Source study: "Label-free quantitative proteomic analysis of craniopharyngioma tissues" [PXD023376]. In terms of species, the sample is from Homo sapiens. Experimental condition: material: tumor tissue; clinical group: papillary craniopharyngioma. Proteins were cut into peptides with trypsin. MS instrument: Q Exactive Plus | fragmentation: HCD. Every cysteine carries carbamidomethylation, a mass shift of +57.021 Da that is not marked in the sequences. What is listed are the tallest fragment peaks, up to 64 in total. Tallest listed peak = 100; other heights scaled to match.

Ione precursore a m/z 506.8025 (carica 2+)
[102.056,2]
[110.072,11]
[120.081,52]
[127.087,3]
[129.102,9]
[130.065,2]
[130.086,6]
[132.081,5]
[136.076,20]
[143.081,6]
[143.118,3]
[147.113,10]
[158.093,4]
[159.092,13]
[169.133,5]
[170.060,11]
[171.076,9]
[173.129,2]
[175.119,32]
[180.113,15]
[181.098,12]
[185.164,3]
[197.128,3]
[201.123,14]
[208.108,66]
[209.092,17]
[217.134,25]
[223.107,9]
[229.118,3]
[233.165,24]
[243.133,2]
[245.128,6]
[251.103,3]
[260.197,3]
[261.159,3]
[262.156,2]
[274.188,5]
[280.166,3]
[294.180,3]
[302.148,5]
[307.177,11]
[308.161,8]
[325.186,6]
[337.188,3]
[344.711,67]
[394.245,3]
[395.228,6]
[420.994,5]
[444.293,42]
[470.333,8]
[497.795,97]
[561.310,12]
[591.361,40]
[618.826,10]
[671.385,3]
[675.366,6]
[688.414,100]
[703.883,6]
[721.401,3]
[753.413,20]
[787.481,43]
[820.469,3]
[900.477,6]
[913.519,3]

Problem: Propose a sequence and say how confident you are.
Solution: QPVPFGLVR (prob. 0.99)

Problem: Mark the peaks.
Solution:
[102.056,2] ?
[110.072,11] ?
[120.081,52] imm F
[127.087,3] ?
[129.102,9] ?
[130.065,2] ?
[130.086,6] ?
[132.081,5] ?
[136.076,20] ?
[143.081,6] ?
[143.118,3] ?
[147.113,10] ?
[158.093,4] y1-NH3
[159.092,13] ?
[169.133,5] internal PV-CO
[170.060,11] ?
[171.076,9] ?
[173.129,2] ?
[175.119,32] y1
[180.113,15] ?
[181.098,12] ?
[185.164,3] ?
[197.128,3] internal PV
[201.123,14] ?
[208.108,66] b2-H2O
[209.092,17] b2-NH3
[217.134,25] internal PF-CO
[223.107,9] ?
[229.118,3] ?
[233.165,24] ?
[243.133,2] ?
[245.128,6] internal PF
[251.103,3] ?
[260.197,3] ?
[261.159,3] ?
[262.156,2] ?
[274.188,5] y2
[280.166,3] ?
[294.180,3] internal PVP
[302.148,5] internal PFG
[307.177,11] b3-H2O
[308.161,8] b3-NH3
[325.186,6] b3
[337.188,3] ?
[344.711,67] y6²⁺
[394.245,3] y7²⁺
[395.228,6] ?
[420.994,5] ?
[444.293,42] y4
[470.333,8] ?
[497.795,97] precursor-H2O²⁺
[561.310,12] ?
[591.361,40] y5
[618.826,10] ?
[671.385,3] y6-NH3
[675.366,6] ?
[688.414,100] y6
[703.883,6] ?
[721.401,3] b7-H2O
[753.413,20] ?
[787.481,43] y7
[820.469,3] b8-H2O
[900.477,6] ?
[913.519,3] ?

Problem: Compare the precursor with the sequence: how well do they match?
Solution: By calculation the m/z is 506.8006, which means an error of +3.8 ppm.